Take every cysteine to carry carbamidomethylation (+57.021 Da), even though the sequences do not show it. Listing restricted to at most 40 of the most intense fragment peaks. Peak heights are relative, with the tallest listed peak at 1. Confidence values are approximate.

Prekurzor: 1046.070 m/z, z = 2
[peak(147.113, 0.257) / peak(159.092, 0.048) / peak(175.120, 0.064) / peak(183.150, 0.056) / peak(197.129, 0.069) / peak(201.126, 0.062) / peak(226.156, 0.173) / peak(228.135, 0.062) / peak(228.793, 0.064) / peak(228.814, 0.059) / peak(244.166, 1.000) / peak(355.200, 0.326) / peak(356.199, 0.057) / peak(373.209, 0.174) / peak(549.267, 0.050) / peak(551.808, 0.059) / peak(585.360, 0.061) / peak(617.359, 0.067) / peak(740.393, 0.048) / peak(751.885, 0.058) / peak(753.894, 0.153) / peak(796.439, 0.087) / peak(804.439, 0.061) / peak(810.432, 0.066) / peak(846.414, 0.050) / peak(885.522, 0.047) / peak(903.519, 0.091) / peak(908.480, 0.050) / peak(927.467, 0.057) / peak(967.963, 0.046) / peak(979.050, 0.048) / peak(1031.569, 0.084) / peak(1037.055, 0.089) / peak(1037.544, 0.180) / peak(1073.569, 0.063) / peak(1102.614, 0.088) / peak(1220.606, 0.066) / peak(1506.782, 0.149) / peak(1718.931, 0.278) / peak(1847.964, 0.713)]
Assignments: 147.113 [y1], 201.126 [int(TV)], 226.156 [y2-H2O], 228.135 [int(VQ)], 244.166 [y2], 355.200 [y3-H2O], 373.209 [y3], 551.808 [b10(2+)], 585.360 [y5], 753.894 [b13(2+)], 804.439 [b7], 810.432 [b14(2+)], 903.519 [b8], 1031.569 [b9], 1037.055 [parent-H2O(2+)], 1037.544 [parent-NH3(2+)], 1102.614 [b10], 1506.782 [b13], 1718.931 [b15], 1847.964 [b16]
Suggested sequence: YNRGLTVVQAFQELVEPK
Chance of being right: 99%
Formula: C95H151N25O28 | Bond coverage: 9 of 17 | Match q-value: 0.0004 | Taxon: Mus musculus | Residues the ladder does not order: Y1-V7, F11-E13

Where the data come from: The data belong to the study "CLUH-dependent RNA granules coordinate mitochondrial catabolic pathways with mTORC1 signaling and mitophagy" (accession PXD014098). Species sampled: Mus musculus. Experimental condition: material: primary hepatocytes; genotype: liver-specific Cluh knockout. Peptides were generated by digestion with trypsin. Spectra were recorded on Q Exactive using HCD fragmentation.